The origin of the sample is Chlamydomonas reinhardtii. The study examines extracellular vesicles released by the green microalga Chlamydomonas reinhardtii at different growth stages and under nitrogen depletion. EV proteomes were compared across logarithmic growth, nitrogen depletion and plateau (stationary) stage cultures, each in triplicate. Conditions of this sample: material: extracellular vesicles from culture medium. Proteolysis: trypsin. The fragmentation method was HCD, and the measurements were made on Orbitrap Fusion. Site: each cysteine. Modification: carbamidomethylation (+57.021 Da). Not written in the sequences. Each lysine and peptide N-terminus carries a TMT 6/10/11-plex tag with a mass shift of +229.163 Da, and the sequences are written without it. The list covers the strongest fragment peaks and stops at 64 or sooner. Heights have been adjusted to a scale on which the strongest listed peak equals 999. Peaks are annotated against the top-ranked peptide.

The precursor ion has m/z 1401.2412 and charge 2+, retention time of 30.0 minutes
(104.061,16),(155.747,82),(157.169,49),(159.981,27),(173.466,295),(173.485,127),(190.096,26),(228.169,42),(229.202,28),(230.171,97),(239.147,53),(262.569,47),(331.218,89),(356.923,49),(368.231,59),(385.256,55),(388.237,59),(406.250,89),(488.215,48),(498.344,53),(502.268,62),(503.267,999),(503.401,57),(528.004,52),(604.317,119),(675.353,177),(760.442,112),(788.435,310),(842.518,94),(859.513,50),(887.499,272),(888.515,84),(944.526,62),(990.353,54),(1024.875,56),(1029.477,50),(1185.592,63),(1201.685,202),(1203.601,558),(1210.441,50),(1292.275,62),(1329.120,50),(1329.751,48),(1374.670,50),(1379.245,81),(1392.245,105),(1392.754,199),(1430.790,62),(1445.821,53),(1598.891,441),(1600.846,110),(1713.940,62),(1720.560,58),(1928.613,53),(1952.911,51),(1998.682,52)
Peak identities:
mz,ion
385.256,y3 +PIR
498.344,y4 +L
842.518,y8
1201.685,y11 +PYV
1329.751,y13 +GA
1430.790,y14 +T
1598.891,y16 +PA
1713.940,y17 +D
331.218,b1 +T
388.237,b2 +G
503.267,b3 +N(+0.98)
604.317,b4 +T
675.353,b5 +A
788.435,b6 +L
887.499,b7 +V
944.526,b8 +G
1203.601,b11 +GSD
368.231,y3-NH3
1185.592,b11-H2O
760.442,a6
859.513,a7
1392.245,precursor-H2O(2+)
1392.754,precursor-NH3(2+)
230.171,cleaved tag
Candidate sequences:
1. TGN(+0.98)TALVGGSDPATGAPYVATTALPIR - 90%
Molecular formula: C120[13C]4H202N31[15N]O41
Calculated monoisotopic mass: 2800.4810 Da
Error: -4.7 ppm
Intensity explained: 68%
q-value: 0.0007
Neutral mass: 2800.468 Da